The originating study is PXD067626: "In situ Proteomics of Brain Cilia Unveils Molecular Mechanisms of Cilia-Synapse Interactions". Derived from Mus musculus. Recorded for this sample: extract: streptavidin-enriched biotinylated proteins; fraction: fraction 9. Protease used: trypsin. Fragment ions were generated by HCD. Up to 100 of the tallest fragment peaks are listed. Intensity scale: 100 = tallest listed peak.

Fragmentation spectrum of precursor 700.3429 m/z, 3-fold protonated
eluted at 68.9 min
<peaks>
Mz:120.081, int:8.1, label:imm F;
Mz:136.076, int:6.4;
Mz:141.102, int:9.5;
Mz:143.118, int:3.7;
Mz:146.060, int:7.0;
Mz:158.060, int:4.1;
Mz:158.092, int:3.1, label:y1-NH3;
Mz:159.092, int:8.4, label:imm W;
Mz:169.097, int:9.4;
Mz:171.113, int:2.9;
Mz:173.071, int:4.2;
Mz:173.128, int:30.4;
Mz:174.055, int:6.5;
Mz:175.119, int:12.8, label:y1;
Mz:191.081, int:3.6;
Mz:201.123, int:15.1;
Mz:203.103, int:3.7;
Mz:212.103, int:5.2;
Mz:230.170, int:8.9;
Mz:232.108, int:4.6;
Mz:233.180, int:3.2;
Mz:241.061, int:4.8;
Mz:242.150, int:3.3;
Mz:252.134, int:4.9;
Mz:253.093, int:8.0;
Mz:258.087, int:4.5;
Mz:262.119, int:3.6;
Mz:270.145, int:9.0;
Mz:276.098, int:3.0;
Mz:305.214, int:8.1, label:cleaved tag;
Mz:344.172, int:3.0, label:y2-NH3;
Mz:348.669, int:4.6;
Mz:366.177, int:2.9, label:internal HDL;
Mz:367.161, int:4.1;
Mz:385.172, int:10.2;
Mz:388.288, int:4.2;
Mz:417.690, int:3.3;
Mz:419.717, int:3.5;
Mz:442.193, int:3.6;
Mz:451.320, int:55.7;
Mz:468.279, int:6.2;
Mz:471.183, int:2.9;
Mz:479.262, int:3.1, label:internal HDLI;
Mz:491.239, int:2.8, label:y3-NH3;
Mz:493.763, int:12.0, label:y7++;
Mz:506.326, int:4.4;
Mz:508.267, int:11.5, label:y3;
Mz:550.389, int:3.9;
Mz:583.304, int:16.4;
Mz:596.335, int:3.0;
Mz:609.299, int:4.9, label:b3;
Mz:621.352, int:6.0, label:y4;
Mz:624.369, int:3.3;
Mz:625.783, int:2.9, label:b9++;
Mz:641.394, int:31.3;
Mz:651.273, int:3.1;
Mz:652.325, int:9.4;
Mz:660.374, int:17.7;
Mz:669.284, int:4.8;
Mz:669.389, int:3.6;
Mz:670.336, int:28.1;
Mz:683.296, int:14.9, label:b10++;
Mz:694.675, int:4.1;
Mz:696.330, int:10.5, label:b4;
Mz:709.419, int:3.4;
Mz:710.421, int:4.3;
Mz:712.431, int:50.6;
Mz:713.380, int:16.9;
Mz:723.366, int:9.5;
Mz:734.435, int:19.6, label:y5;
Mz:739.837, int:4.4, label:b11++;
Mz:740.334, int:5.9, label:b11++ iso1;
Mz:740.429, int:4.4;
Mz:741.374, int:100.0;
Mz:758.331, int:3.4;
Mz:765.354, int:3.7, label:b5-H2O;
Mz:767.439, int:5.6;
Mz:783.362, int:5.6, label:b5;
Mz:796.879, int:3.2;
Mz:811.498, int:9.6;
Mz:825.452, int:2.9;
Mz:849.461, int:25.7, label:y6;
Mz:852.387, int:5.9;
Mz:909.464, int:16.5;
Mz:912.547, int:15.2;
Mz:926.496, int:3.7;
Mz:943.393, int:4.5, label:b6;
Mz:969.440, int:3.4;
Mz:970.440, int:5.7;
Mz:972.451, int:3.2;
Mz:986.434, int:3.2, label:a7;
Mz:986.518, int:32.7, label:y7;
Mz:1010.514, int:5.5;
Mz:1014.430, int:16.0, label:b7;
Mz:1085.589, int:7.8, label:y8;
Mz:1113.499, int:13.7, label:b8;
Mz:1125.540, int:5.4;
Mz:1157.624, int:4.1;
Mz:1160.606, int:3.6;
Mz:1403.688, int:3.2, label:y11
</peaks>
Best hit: [+304.2071]-SC[+57.0215]GSSC[+57.0215]AVHDLIFWR 0.99
Mods: a TMTpro tag on the N-terminus, carbamidomethylation on C2 and carbamidomethylation on C6; Theoretical neutral mass: 2098.0049 Da; Precursor error: +0.9 ppm; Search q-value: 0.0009; From protein: Isoform 3 of Reticulon-3 (Rtn3, Q9ES97-3); Organism: Mus musculus; Order not shown by the fragments: S1-G3, F13-W14